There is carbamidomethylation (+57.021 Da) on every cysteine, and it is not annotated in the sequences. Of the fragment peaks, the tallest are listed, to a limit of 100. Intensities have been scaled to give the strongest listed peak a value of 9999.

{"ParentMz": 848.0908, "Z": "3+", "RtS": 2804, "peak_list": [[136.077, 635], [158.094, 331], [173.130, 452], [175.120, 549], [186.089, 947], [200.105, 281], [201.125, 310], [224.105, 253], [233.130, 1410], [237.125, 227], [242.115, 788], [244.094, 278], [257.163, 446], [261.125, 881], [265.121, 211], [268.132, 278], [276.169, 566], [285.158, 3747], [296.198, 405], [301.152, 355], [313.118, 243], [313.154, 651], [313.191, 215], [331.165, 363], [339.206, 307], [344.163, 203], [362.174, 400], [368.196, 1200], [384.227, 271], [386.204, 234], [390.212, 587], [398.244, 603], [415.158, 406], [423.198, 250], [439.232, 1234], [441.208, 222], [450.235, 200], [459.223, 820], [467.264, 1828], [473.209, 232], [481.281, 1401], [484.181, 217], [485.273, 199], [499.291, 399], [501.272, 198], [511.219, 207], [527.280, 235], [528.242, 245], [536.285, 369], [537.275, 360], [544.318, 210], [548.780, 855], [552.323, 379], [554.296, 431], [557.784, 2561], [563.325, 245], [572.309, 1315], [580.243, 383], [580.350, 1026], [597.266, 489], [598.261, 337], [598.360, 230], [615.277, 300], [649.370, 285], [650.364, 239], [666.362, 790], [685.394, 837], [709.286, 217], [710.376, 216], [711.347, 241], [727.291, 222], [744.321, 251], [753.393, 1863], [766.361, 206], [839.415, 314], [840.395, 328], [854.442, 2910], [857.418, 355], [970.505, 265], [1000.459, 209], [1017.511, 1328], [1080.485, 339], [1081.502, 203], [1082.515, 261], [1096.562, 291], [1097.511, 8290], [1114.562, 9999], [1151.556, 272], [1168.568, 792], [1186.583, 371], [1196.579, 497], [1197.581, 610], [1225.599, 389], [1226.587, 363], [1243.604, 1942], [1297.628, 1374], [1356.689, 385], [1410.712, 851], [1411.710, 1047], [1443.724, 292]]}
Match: ASTAQILGNNESIEPYTSNIYTR
Certainty: confident
Alternative assignments: none close
PTMs: none | Chemical formula: C109H172N30O40 | Theoretical neutral mass: 2541.2347 Da | Error: +6.2 ppm | Cleavages seen: 17 of 22 | From protein: Ribonucleoside-diphosphate reductase large subunit (RRM1, P23921) | Measured neutral mass: 2541.251 Da
Annotated peaks: 175.120 -> y1; 276.169 -> y2; 439.232 -> y3; 552.323 -> y4; 666.362 -> y5; 753.393 -> y6; 854.442 -> y7; 1017.511 -> y8; 1114.562 -> y9; 557.784 -> y9++; 1243.604 -> y10; 1356.689 -> y11; 1443.724 -> y12; 331.165 -> b4; 459.223 -> b5; 572.309 -> b6; 685.394 -> b7; 970.505 -> b10; 1186.583 -> b12; 158.094 -> y1-NH3; 368.196 -> y6-H2O++; 548.780 -> y9-H2O++; 1225.599 -> y10-H2O; 1226.587 -> y10-NH3; 242.115 -> b3-H2O; 313.154 -> b4-H2O; 441.208 -> b5-H2O; 554.296 -> b6-H2O; 1082.515 -> b11-NH3; 1168.568 -> b12-H2O; 173.130 -> SI-CO internal; 200.105 -> AQ internal; 201.125 -> SI internal; 233.130 -> PY-CO internal; 237.125 -> YT-CO internal; 244.094 -> NE internal; 261.125 -> PY internal; 265.121 -> YT internal; 285.158 -> LGN internal; 301.152 -> TAQ internal; 313.191 -> AQI internal; 344.163 -> PYT-H2O internal; 362.174 -> PYT internal; 398.244 -> ILGN internal; 415.158 -> GNNE internal; 136.077 -> immonium Y

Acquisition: Source species: Homo sapiens. MS/MS fragmentation: HCD.